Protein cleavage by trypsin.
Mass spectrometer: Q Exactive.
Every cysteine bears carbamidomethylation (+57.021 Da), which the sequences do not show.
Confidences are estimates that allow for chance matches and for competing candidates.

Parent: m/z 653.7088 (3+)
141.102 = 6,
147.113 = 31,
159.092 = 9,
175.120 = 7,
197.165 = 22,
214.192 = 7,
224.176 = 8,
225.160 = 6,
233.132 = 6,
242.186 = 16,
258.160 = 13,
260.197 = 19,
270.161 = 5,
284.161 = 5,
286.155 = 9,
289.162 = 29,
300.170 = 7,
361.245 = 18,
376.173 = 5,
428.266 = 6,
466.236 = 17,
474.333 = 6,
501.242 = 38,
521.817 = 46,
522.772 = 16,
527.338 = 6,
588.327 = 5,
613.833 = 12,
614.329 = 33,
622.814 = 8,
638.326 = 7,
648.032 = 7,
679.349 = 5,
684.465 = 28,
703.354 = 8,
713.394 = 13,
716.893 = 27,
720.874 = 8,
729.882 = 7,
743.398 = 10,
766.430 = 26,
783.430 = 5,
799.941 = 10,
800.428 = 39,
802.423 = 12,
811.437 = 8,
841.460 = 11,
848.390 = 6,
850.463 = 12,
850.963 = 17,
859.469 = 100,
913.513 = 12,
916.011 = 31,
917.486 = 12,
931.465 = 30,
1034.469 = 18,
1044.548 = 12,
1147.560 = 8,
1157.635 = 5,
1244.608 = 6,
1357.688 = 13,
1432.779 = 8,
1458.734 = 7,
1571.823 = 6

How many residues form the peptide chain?
Residues: 16.

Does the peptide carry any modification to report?
The answer is no.

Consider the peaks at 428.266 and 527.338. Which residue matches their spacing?
Observed 99.072, residue mass 99.068, matched to valine (V).

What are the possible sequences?
KIWVFQDSRDPLLTIK
Confidence: 99%
Could also be: none in contention

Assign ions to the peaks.
y1 at 147.113; y2 at 260.197; y3 at 361.245; y4 at 474.333; y6 at 684.465; y9²⁺ at 521.817; y12 at 1432.779; y12²⁺ at 716.893; y13²⁺ at 766.430; y14²⁺ at 859.469; y15²⁺ at 916.011; b2 at 242.186; b3 at 428.266; b4 at 527.338; b7 at 917.486; b10²⁺ at 638.326; b12²⁺ at 743.398; b13²⁺ at 799.941; b14²⁺ at 850.463; y14-NH3²⁺ at 850.963; b2-H2O at 224.176; b2-NH3 at 225.160; b14-H2O²⁺ at 841.460; a2 at 214.192; precursor-NH3³⁺ at 648.032; internal WV-CO at 258.160; internal WV at 286.155; internal IW at 300.170; imm W at 159.092